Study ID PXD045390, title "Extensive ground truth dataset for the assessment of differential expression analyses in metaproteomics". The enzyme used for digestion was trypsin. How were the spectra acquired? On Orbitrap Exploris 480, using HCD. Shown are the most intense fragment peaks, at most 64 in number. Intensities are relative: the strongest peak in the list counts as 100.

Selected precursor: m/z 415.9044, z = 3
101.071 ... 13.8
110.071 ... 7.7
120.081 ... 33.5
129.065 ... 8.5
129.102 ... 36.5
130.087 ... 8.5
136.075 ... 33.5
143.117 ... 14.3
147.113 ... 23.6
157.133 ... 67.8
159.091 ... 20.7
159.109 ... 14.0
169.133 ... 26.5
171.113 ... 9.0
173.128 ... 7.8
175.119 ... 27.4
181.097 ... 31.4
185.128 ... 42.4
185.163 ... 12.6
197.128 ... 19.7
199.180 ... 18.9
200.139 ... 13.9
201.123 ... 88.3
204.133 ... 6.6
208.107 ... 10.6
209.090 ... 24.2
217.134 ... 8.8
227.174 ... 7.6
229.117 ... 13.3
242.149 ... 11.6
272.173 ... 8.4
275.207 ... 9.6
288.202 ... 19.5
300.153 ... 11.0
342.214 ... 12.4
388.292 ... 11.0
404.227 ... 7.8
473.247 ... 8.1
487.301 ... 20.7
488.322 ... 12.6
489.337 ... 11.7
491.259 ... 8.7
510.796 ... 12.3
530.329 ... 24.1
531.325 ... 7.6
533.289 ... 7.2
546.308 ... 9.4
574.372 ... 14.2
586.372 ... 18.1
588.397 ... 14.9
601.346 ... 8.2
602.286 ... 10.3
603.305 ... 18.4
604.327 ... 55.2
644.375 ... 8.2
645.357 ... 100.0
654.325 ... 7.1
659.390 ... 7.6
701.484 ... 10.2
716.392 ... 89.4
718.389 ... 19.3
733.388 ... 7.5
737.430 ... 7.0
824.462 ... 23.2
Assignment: QPPVSYWLKK - confident
PTMs: none
Calculated mass: 1244.6917 Da
Mass error: -0.3 ppm
Matched intensity: 21%
Precursor neutral mass: 1244.691 Da
Peak identities:
129.102 y1-H2O
136.075 Y immonium
209.090 b2-NH3
147.113 y1
824.462 y6
159.091 W immonium
574.372 y4
101.071 a1
510.796 y8 2+
388.292 y3
208.107 b2-H2O
275.207 y2
491.259 b5-H2O
130.087 y1-NH3
404.227 b4-H2O
654.325 b6-H2O
737.430 y5